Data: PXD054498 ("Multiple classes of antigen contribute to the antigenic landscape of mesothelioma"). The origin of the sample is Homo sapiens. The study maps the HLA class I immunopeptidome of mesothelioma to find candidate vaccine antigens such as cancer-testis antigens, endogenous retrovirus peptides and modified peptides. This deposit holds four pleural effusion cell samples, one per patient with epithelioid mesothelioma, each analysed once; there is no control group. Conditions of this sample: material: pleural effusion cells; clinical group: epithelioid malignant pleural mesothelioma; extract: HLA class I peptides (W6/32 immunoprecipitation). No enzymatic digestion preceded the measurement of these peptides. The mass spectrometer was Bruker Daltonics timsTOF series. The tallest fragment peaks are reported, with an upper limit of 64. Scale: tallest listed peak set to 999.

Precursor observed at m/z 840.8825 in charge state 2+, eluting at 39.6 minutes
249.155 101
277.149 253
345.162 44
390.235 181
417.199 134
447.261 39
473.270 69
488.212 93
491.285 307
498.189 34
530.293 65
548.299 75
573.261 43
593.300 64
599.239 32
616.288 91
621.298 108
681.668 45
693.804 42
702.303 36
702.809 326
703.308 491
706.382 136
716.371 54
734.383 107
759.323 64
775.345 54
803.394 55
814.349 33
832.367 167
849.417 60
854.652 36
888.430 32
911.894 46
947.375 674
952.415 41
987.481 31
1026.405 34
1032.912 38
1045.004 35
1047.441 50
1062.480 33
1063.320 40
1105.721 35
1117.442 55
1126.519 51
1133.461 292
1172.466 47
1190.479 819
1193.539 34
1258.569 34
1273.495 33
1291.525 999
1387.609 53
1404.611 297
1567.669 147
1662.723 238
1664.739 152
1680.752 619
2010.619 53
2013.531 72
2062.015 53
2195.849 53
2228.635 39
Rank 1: IYLTGWDESQANHF - almost certain, 99%
Mods: none; Monoisotopic mass: 1679.7580 Da; Share of listed intensity explained: 77%; Bonds covered: 10 of 13; Organism: Homo sapiens; Measured neutral mass: 1679.750 Da
Peak assignments: {"249.155": "a2", "277.149": "b2", "390.235": "b3", "473.270": "b4-H2O", "488.212": "y4", "491.285": "b4", "530.293": "b5-H2O", "548.299": "b5", "616.288": "y5", "693.804": "y12-H2O^2", "702.809": "y12^2", "703.308": "y6", "706.382": "a6", "716.371": "b6-H2O", "734.383": "b6", "775.345": "y13-H2O^2", "814.349": "y7-H2O", "832.367": "y7", "849.417": "b7", "947.375": "y8", "1133.461": "y9", "1172.466": "y10-H2O", "1190.479": "y10", "1193.539": "b10", "1273.495": "y11-H2O", "1291.525": "y11", "1387.609": "y12-NH3", "1404.611": "y12", "1567.669": "y13", "1680.752": "p"}